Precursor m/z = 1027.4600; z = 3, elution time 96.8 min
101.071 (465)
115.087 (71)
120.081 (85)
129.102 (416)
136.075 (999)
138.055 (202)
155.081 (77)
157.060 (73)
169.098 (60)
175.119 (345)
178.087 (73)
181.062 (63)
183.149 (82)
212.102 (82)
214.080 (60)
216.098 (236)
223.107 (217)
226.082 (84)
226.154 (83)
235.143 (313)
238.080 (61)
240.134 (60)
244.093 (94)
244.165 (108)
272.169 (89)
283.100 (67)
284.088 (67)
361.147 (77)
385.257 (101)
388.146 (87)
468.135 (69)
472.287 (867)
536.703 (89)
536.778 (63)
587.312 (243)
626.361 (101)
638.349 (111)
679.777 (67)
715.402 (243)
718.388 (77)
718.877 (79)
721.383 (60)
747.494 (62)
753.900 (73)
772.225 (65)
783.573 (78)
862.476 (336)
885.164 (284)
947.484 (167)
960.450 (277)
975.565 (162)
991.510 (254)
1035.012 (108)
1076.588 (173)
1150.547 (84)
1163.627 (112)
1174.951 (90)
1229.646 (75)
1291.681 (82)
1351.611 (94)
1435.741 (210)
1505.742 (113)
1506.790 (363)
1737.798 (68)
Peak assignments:
ion	m/z
immonium Q	101.071
immonium F	120.081
immonium Y	136.075
y1	175.119
int. SQ	216.098
a2	223.107
b3-H2O	361.147
y3	385.257
int. SQGD	388.146
y4	472.287
y5	587.312
y6	715.402
y13^2	718.388
y14^2	753.900
y7	862.476
y19^2	947.484
y8	975.565
y10	1163.627
y11	1291.681
y13	1435.741
y14	1506.790
Best candidate: YSQGDDDGSSSSGGSSVAGSQSTLFKDSPLR with an M+1 precursor (confidence 0.85)
Molecular formula: C125H195N37O54
Theoretical neutral mass: 3078.3650 Da
Bond coverage: 12 of 30
From protein: SUN domain-containing protein 2 (SUN2, Q9UH99)
Location: 11-41
Species: Homo sapiens
Measured neutral mass: 3079.358 Da (M+1 peak)
Order not fixed by the main ion series: Y1-S12, G13-V17, G19-S20, S22-T23, P29-L30

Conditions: Sample from Homo sapiens. The sample: material: peripheral blood mononuclear cells; treatment: inflammatory stimulation; extract: nuclear proteins; method: Q Exactive LC-MS/MS. Proteins were proteolysed with trypsin. The technique used to fragment the peptides was HCD.